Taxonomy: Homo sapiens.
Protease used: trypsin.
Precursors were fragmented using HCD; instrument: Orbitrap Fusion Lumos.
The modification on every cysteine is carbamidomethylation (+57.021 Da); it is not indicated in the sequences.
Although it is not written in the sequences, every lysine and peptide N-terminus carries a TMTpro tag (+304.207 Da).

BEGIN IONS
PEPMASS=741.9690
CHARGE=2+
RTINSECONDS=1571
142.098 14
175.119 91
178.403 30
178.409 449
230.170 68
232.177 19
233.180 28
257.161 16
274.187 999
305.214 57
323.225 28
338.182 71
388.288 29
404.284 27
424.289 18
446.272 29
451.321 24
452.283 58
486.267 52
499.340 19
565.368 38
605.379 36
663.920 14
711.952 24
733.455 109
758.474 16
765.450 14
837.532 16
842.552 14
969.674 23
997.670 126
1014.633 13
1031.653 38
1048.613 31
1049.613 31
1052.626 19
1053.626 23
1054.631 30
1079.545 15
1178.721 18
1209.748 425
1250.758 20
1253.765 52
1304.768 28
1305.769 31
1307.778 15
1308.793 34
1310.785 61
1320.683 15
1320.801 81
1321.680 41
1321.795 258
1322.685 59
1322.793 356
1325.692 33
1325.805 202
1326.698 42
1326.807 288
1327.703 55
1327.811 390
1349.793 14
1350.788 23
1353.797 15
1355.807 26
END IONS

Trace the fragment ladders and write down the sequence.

The precursor has m/z 741.9690 and charge 2+, which gives a neutral mass of 1481.923 Da.

y ladder, starting at 19.018 for water plus a proton, read from the C-terminus:
y1 175.119: +156.101 = R
y2 274.187: +99.068 = V
y4 486.267: +212.080 = a gap (could be D + P, in either order)
y6 1031.653: +545.386 = a gap (could be K(+304.21) + L/I, in either order)
What remains between the final y ion and the whole peptide (MH+)? 451.28 = F with the terminal +304.21

The b ions, taken from the N-terminus, build up from a proton (1.007):
b1 452.283: +451.276 = F with the terminal +304.21
b2 565.368: +113.085 = L/I
b3 997.670: +432.302 = K(+304.21)
b5 1209.748: +212.078 = a gap (could be D + P, in either order)
Step from the last b ion to MH+ less water: 255.17 = a gap (could be R + V, in either order)

The steps fix FLK(212.078 Da)VR, where a mass stands for residues that they leave open. L stands for leucine or isoleucine, which have the same mass.

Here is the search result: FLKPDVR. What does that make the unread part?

Gap 212.078 -> PD (212.080)
The whole peptide comes to 1481.922 Da, against 1481.923 measured.

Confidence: 90%
Labelled peaks:
y1: 175.12
y2: 274.19
y4: 486.27
y6: 1031.65
b1: 452.28
b2: 565.37
b3: 997.67
b5: 1209.75
b5²⁺: 605.38
y2-NH3: 257.16
y6-NH3: 1014.63
a1: 424.29
a3: 969.67
precursor-NH3²⁺: 733.46
int LKPD: 758.47
intact tag: 305.21